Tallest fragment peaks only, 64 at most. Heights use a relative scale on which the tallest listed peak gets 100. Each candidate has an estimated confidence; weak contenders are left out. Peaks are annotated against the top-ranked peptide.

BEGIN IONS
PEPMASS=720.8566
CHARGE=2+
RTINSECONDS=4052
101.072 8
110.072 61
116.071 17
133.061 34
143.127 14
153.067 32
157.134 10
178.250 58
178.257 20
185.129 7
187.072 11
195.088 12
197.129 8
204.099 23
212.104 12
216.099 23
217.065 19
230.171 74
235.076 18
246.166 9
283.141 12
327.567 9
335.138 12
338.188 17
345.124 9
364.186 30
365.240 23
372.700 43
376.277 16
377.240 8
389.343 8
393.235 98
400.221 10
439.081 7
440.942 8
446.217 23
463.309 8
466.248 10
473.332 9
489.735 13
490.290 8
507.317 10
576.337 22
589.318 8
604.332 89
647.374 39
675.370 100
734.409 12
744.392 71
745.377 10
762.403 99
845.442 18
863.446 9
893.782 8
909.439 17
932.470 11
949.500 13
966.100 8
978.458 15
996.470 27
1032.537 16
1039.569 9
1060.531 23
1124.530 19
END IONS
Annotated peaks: 101.07 immonium Q; 133.06 y1; 157.13 internal LA-CO; 185.13 internal LA; 187.07 y2-NH3; 204.10 y2; 212.10 internal PN; 216.10 internal SQ; 217.07 internal SM[Oxidation]-H2O; 230.17 whole tag; 235.08 internal SM[Oxidation]; 283.14 internal PNA; 365.24 a1; 393.24 b1; 400.22 internal SQLA; 490.29 b2; 576.34 a3; 604.33 b3; 647.37 a4; 675.37 b4; 734.41 a5; 744.39 b5-H2O; 745.38 b5-NH3; 762.40 b5; 845.44 b6-CH4SO; 909.44 b6; 932.47 b7-CH4SO; 978.46 b7-H2O; 996.47 b7; 1060.53 b8-CH4SO; 1124.53 b8
Possible sequences:
  [TMT6plex]-YPNASM[Oxidation]SQLAN	99%
Modified residues: a TMT 6/10/11-plex tag on the N-terminus and oxidation on M6
Molecular formula: C58[13C]4H98N15[15N]O21S
Theoretical neutral mass: 1439.6918 Da
Mass error: +4.8 ppm
Explained intensity: 64%
Bonds covered: 10 of 10
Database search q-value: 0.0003
Source protein: Putative aminopeptidase (Dhaf_2391, B8FTI6)
Protein positions: 137-147
Protein's organism: Desulfitobacterium hafniense
Observed mass: 1439.699 Da

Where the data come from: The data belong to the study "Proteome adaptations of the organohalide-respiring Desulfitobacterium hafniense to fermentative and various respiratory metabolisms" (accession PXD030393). The specimen is from Desulfitobacterium hafniense DCB-2. Recorded for this sample: strain: DCB-2; material: cells; extract: OFF-Gel peptide fraction; fraction: 05. Digestion of the proteins employed trypsin. Precursors were fragmented using HCD; instrument: Orbitrap Fusion Lumos.